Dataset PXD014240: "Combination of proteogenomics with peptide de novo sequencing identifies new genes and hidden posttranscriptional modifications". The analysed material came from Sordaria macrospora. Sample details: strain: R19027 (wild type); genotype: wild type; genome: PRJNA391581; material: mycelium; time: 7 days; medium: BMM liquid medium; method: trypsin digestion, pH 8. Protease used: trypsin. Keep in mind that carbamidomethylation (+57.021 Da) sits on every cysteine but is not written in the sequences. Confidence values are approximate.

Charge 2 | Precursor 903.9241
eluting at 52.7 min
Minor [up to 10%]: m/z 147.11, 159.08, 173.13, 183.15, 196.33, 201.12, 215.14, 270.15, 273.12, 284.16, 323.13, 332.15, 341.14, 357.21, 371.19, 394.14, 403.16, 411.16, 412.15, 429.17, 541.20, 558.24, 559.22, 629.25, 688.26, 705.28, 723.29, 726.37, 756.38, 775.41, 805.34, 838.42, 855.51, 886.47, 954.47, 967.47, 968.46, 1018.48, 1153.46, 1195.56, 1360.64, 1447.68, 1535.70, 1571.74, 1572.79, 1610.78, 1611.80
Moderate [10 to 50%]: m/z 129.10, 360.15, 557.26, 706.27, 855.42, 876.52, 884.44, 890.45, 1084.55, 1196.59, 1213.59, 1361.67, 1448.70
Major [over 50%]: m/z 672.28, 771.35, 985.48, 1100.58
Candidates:
1. TGNSSFEVTLVDN[Ammonia-loss]KPSE (75%)
Neutral mass: 1805.834 Da
Annotation: 159.08 = b2; 173.13 = int VT-CO; 201.12 = int VT; 215.14 = int TL; 273.12 = b3; 332.15 = y3; 341.14 = int DN[Ammonia-loss]K; 360.15 = b4; 429.17 = b5-H2O; 557.26 = y5; 672.28 = y6; 705.28 = b7-H2O; 706.27 = b7-NH3; 723.29 = b7; 771.35 = y7; 805.34 = b8-NH3; 884.44 = y8; 967.47 = y9-H2O; 968.46 = y9-NH3; 985.48 = y9; 1018.48 = b10-H2O; 1084.55 = y10; 1213.59 = y11